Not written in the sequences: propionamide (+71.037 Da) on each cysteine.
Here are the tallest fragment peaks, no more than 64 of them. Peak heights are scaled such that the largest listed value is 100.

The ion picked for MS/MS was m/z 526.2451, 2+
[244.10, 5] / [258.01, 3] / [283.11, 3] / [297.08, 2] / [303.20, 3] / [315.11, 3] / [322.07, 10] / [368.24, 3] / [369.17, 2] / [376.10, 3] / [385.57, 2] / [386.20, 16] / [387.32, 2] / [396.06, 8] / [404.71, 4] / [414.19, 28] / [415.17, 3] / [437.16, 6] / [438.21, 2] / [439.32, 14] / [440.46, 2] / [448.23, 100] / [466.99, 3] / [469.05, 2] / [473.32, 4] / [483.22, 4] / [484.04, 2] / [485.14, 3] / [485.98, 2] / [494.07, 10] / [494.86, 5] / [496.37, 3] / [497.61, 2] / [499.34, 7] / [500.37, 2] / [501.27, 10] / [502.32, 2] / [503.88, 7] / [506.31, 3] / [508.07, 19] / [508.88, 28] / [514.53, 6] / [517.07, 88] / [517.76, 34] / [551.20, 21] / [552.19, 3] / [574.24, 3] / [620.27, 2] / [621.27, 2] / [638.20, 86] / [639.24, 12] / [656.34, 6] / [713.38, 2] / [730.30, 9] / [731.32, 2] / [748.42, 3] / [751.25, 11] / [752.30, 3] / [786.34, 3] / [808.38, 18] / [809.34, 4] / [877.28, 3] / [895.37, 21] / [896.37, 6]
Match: GVSGLSNDM(+15.99)R, 0.99
Modified residues: oxidation on M9
Theoretical neutral mass: 1050.4764 Da
Share of listed intensity explained: 71%
Bonds covered: 7 of 9
Observed mass: 1050.476 Da
Residues the ladder does not order: G1-V2, M9-R10
Fragment assignments: y2 +M(+15.99)R at 322.07; y3 +D at 437.16; y4 +N at 551.20; y5 +S at 638.20; y6 +L at 751.25; y7 +G at 808.38; y8 +S at 895.37; y8^2+ at 448.23; b3 +GVS at 244.10; b5 +GL at 414.19; b6 +S at 501.27; b8 +ND at 730.30; y5-18 at 620.27; y8-18^2+ at 439.32; b4-18 at 283.11; b6-18 at 483.22; b8-17 at 713.38; a5 at 386.20; precursor-18^2+ at 517.07; b5 isotope at 415.17; y3 isotope at 438.21; b6 isotope at 502.32; y4 isotope at 552.19; y5 isotope at 639.24; b8 isotope at 731.32; y6 isotope at 752.30; y7 isotope at 809.34; y8 isotope at 896.37

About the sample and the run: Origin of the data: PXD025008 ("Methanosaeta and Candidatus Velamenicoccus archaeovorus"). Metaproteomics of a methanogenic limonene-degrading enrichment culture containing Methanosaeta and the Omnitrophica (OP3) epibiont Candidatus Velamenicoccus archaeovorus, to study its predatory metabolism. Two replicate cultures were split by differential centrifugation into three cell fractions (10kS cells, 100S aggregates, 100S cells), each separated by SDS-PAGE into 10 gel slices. The sample: run type: fraction series; organism: Methanosaeta and Candidatus Velamenicoccus archaeovorus (enrichment culture); material: cells; medium: methanogenic medium with limonene as carbon source; extract: 10 000 S pellet (10kS cells); fraction: gel slice 02. The protein sample was treated with trypsin for digestion. Mass spectrometer LTQ Orbitrap Velos, fragmentation CID. Fragments were measured at unit resolution, so match them within 0.5 m/z.